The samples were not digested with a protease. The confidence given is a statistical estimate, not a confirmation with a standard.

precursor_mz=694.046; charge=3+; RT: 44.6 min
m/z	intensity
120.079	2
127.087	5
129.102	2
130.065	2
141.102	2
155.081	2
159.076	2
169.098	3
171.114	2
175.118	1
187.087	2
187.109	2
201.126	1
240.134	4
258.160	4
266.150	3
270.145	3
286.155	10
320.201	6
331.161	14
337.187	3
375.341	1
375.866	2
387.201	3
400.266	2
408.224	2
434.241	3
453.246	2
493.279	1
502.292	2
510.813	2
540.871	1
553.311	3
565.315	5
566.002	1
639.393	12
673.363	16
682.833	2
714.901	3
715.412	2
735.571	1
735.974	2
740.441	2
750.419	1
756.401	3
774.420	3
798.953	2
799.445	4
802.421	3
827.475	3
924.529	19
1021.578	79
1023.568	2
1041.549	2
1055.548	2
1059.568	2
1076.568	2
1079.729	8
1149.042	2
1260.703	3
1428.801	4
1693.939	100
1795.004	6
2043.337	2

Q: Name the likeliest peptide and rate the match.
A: VWTPPAPAPAAPPSTPAAPKR
Est. probability: 0.99
Also possible: none found

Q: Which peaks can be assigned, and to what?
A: 141.102 int. PA-CO, 169.098 int. PA, 175.118 y(1), 240.134 int. APA, 258.160 a(2), 266.150 int. PPA, 270.145 int. TPA, 286.155 b(2), 320.201 y(6)²⁺, 337.187 int. PAPA, 387.201 b(3), 400.266 y(3), 408.224 int. PAPAA, 434.241 int. PPAPA, 502.292 y(10)-H2O²⁺, 565.315 y(18)³⁺, 639.393 y(6), 714.901 y(15)²⁺, 740.441 y(7), 750.419 y(16)²⁺, 798.953 y(17)²⁺, 802.421 b(8)-H2O, 827.475 y(8), 924.529 y(9), 1021.578 y(10), 1041.549 b(11)-H2O, 1059.568 b(11), 1260.703 y(13), 1428.801 y(15), 1693.939 y(18), 1795.004 y(19)